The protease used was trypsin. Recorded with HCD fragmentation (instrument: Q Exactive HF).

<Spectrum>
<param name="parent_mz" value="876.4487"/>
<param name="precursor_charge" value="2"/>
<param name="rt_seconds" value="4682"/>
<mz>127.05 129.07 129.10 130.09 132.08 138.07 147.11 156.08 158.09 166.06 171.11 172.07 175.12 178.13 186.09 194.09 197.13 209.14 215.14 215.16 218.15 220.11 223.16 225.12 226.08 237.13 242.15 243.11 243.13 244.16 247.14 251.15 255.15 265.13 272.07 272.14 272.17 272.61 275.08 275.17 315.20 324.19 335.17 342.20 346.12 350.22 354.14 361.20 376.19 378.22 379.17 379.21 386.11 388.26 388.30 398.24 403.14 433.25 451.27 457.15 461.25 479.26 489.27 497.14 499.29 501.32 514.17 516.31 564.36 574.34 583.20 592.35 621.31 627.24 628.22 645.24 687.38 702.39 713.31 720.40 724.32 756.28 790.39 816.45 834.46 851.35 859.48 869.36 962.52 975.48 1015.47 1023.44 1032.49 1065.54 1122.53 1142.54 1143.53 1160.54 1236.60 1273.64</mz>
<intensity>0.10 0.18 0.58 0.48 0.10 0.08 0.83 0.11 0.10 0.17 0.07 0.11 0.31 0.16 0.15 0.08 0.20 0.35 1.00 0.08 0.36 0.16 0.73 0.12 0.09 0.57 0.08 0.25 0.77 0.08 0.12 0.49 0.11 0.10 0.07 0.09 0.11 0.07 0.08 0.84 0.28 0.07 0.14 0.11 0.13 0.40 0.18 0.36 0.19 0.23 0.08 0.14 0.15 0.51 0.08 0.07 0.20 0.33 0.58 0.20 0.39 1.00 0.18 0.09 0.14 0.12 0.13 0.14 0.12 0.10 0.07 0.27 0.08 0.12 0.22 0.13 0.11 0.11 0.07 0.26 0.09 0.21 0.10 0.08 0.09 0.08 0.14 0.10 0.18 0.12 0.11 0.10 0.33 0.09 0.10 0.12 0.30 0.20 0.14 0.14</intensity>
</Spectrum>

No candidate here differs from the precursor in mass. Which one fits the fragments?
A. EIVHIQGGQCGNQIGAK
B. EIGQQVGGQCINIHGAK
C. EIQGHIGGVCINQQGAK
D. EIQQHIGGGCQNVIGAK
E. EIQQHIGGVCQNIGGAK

A
Totals of matched b and y ions: 20 for A, 4 for B, 4 for C, 5 for D and 7 for E.

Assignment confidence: 99%
Marked peaks: 129.07: internal GA | 129.10: y(1)-H2O | 130.09: y(1)-NH3 | 147.11: y(1) | 158.09: internal QG-CO | 171.11: internal IG | 172.07: internal GN | 186.09: internal QG | 209.14: internal VH-CO | 215.14: a(2) | 218.15: y(2) | 223.16: internal HI-CO | 225.12: b(2)-H2O | 237.13: internal VH | 242.15: internal IQ | 243.11: internal NQ | 243.13: b(2) | 251.15: internal HI | 275.08: internal CGN | 275.17: y(3) | 324.19: b(3)-H2O | 342.20: b(3) | 346.12: internal GGQC | 350.22: internal IVH | 379.21: internal HIQ | 388.26: y(4) | 403.14: internal QCGN | 451.27: a(4) | 461.25: b(4)-H2O | 479.26: b(4) | 499.29: y(5)-NH3 | 516.31: y(5) | 564.36: a(5) | 574.34: b(5)-H2O | 592.35: b(5) | 687.38: y(7) | 702.39: b(6)-H2O | 720.40: b(6) | 790.39: y(8) | 816.45: b(8)-H2O | 834.46: b(8) | 962.52: b(9) | 975.48: y(10) | 1015.47: y(11)-NH3 | 1032.49: y(11) | 1122.53: b(11) | 1143.53: y(12)-NH3 | 1160.54: y(12) | 1236.60: b(12) | 1273.64: y(13)